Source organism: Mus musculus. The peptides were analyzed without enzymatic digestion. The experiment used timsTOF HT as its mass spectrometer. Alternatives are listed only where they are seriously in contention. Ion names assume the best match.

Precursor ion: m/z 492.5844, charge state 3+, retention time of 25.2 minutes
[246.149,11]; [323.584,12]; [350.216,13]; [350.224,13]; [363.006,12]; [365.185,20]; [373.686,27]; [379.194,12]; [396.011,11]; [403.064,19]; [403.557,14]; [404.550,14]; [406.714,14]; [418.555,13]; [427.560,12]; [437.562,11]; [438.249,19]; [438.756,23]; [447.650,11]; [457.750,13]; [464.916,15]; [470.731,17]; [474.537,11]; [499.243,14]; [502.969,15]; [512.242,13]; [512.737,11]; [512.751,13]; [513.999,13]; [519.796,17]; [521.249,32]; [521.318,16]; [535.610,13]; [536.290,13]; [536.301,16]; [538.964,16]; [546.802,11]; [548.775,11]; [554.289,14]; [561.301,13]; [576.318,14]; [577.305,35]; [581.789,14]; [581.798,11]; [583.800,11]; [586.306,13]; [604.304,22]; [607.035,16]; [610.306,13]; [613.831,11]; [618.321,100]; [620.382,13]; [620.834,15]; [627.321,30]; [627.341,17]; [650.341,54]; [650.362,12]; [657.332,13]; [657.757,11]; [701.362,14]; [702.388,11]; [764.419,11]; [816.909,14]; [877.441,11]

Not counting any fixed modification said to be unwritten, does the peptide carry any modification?
Negative.

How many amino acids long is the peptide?
Length: 12 residues.

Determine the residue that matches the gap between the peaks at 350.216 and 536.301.
The gap comes to 186.085. The residue that fits is tryptophan (W), residue mass 186.079.

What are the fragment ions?
y6++ = 365.185; y8++ +NP = 470.731; b3 +LVH = 350.216; b4 +W = 536.301; b5 +N = 650.341; b7++ +PK = 438.249; b10++ +YNT = 627.321; b10-H2O++ = 618.321

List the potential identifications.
{"LVHWNPKYNTFG": 0.95}